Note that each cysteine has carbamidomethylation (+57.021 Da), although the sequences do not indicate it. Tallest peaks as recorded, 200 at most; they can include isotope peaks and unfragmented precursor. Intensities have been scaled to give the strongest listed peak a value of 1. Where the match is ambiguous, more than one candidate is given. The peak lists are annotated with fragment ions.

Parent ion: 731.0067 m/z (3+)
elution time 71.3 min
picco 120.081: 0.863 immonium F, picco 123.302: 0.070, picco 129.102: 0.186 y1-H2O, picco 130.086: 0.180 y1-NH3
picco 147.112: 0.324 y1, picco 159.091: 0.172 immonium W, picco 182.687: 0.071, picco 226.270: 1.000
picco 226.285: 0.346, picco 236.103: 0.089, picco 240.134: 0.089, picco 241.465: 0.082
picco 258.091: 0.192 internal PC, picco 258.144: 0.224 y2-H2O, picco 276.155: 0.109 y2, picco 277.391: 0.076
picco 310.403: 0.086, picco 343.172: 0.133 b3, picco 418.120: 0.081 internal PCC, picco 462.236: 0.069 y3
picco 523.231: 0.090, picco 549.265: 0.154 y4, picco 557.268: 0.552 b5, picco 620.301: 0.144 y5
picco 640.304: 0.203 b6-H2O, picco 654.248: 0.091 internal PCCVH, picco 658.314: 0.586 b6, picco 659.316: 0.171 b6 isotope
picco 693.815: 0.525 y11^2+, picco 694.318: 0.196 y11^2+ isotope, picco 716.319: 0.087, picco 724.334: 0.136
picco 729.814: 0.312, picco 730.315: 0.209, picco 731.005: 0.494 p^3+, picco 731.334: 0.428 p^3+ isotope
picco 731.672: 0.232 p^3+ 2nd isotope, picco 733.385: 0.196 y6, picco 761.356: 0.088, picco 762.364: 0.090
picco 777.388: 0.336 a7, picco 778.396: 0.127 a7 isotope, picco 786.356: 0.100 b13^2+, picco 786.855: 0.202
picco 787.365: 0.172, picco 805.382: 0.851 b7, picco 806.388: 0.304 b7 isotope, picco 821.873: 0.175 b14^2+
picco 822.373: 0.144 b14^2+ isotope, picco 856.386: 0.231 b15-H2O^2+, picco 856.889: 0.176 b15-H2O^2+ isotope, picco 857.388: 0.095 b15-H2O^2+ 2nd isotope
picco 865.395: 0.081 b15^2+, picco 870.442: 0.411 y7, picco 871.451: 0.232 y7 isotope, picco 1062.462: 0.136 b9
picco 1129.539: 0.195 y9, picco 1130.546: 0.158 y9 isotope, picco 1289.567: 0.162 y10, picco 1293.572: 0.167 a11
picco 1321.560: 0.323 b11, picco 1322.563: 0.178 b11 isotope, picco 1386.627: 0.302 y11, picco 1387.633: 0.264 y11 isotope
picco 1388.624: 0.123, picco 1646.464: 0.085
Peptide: RADVDTFPCCVHLASWEK
Chance of being right: 99%
Modified residues: only the fixed ones; Calculated mass: 2189.9986 Da; Precursor mass error: -0.2 ppm; Bonds covered: 13 of 17; Taxon: Chlamydomonas reinhardtii; Observed mass: 2189.998 Da

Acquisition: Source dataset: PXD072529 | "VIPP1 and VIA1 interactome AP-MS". Species in the dataset: Synechocystis sp. PCC 6803 and Chlamydomonas reinhardtii. Sample details: extract: co-immunoprecipitation eluate, in-gel trypsin digest. Cleaved with trypsin. Fragmentation mode: HCD.